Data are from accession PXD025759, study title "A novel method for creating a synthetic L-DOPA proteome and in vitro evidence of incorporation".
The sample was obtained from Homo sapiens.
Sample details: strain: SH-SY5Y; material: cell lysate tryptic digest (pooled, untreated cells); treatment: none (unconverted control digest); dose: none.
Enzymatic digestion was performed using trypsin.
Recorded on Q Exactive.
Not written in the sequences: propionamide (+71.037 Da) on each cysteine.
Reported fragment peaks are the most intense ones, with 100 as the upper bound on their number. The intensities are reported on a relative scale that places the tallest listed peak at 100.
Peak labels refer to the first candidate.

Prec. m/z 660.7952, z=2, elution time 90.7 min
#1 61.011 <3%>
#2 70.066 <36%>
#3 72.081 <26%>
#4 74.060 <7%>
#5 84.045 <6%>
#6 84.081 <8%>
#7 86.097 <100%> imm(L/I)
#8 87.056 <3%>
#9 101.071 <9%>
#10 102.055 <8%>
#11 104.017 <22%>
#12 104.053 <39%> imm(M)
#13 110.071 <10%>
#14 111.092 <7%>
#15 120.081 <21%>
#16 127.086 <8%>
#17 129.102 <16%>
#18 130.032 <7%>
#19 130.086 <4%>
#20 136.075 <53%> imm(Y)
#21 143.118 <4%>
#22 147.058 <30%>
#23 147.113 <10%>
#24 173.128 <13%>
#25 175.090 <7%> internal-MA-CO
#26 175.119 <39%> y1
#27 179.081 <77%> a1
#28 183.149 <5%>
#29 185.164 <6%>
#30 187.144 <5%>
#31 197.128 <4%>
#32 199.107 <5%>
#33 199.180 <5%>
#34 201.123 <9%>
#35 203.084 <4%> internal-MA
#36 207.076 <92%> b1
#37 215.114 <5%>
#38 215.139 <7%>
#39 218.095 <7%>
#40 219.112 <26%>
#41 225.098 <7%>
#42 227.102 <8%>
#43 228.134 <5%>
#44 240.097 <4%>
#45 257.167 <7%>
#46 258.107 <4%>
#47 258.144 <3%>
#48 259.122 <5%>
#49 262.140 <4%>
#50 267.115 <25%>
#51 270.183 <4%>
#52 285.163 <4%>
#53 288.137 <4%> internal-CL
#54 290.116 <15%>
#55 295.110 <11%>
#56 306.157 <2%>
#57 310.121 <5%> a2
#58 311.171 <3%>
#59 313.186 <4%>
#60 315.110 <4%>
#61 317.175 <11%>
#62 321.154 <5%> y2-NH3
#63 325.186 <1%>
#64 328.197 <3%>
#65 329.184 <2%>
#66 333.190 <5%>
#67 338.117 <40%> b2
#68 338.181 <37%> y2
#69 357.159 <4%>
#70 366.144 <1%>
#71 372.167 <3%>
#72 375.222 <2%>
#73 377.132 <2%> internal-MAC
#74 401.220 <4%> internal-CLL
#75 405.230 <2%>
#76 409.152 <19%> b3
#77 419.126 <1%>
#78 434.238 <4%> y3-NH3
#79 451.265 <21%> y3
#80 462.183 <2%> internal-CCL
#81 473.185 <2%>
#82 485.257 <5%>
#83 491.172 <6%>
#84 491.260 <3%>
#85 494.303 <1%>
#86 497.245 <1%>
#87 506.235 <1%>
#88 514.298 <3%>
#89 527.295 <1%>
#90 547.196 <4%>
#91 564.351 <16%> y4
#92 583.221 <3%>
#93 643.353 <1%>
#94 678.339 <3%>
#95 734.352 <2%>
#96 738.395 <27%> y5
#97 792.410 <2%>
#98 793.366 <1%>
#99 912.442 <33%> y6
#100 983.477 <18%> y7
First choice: (+43.01)-YMACCLLYR
P(correct): 0.90
PTMs: carbamylation on the N-terminus; Molecular formula: C57H89N15O15S3; Calculated mass: 1319.5825 Da; Error: -5.0 ppm; Intensity explained: 55%; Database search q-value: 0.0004; Observed mass: 1319.576 Da; Residues whose order the peaks leave open: none